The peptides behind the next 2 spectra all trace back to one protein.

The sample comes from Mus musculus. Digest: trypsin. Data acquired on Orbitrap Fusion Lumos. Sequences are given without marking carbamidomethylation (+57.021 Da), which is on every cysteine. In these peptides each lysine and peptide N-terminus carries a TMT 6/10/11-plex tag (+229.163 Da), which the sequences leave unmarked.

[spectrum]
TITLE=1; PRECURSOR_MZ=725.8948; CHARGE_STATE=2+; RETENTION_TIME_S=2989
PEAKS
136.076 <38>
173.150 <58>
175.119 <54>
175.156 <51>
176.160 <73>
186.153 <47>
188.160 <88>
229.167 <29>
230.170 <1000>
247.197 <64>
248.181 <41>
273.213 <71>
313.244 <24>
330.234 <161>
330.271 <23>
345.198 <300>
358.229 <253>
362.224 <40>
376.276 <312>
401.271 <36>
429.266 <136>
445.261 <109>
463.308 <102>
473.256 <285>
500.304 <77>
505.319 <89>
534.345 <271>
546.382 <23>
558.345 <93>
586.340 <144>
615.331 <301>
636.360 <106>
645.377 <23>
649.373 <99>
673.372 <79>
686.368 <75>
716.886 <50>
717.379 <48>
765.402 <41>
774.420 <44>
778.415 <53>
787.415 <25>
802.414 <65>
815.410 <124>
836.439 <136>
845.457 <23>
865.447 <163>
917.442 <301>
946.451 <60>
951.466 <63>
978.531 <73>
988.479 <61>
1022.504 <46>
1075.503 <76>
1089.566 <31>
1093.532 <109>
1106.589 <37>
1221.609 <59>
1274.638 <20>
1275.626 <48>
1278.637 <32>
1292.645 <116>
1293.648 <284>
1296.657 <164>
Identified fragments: cleaved tag = 230.170, y1 = 376.276, b6 = 917.442, b1 = 345.198, b2 = 473.256, y3 = 534.345, y6 = 865.447, b3 = 586.340, a2 = 445.261, y2 = 463.308, y4 = 649.373, a3 = 558.345, b4 = 673.372, b8 = 1075.503, y7 = 978.531, b5 = 802.414, b7 = 988.479, y5 = 778.415, prec-H2O(2+) = 716.886, prec-NH3(2+) = 717.379, a5 = 774.420, y8 = 1106.589, y8-NH3 = 1089.566, a4 = 645.377
What it could be: {"DQLSEDASK": "very strong, 99%"}
Likely co-fragmented peptide: QAADAEMEK, charge 2, m/z 725.89; its peaks: b2 = 429.266, b3 = 500.304, y2 = 505.319, b4 = 615.331, y3 = 636.360, b5 = 686.368, y4 = 765.402, b6 = 815.410, y5 = 836.439, b7 = 946.451, y6 = 951.466, y7 = 1022.504

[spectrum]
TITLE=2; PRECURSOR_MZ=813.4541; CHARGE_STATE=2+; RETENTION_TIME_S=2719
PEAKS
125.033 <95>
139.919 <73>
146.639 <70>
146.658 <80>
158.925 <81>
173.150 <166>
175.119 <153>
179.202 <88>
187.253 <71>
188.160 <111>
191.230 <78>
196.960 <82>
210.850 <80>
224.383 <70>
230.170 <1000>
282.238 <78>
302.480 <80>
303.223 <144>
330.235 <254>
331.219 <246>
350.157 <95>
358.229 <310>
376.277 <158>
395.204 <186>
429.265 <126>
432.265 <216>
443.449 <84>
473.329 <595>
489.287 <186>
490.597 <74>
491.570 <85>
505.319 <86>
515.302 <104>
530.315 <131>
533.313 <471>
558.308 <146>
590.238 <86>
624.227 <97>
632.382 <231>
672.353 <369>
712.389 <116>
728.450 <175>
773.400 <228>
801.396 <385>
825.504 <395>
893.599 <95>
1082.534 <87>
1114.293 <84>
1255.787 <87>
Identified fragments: cleaved tag = 230.170, y2 = 473.329, y6 = 825.504, b5 = 801.396, b4 = 672.353, b1 = 358.229, a1 = 330.235, a5 = 773.400, y5 = 728.450, y1 = 376.277, b3 = 558.308, a3 = 530.315, b2 = 429.265, b8 = 1082.534
What it could be: {"QAENEPPSAPK": "very strong, 99%"}

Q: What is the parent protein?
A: Secretogranin-2 (Scg2, Q03517).

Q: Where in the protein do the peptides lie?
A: QAENEPPSAPK (122-132), DQLSEDASK (303-311).

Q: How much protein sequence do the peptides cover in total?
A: The covered part amounts to 20 of 617 residues (3%).